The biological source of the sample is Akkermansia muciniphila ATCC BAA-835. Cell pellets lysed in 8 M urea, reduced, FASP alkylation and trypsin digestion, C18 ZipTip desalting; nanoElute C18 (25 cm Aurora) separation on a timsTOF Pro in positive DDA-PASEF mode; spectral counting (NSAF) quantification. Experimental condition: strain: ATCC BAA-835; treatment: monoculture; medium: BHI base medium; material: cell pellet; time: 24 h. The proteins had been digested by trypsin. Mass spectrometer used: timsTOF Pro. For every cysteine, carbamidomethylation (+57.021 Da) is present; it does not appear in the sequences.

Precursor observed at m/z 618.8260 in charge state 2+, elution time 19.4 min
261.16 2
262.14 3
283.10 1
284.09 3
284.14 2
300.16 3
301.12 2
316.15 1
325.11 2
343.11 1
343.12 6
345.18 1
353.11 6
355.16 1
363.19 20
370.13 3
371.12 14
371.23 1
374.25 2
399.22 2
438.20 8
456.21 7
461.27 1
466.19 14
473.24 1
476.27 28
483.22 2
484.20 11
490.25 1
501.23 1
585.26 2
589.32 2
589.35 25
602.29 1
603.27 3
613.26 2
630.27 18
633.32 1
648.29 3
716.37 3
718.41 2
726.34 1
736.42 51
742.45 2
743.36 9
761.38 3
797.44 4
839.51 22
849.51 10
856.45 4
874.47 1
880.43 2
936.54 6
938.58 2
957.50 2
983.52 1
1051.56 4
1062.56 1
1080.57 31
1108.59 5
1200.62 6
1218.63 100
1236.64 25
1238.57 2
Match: QGDSLFIITDK 0.99
Modified residues: none
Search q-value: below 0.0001
Species: Akkermansia muciniphila
Precursor neutral mass: 1235.637 Da
Peak annotations:
261.16 internal LF
262.14 y2
283.10 b3-H2O
284.09 b3-NH3
316.15 internal DSL
345.18 y3-H2O
363.19 y3
370.13 b4-H2O
371.12 b4-NH3
461.27 internal SLFI
473.24 a5
476.27 y4
483.22 b5-H2O
484.20 b5-NH3
501.23 b5
589.35 y5
648.29 b6
718.41 y6-H2O
736.42 y6
761.38 b7
849.51 y7
856.45 b8-H2O
874.47 b8
936.54 y8
957.50 b9-H2O
1051.56 y9
1108.59 y10
1236.64 p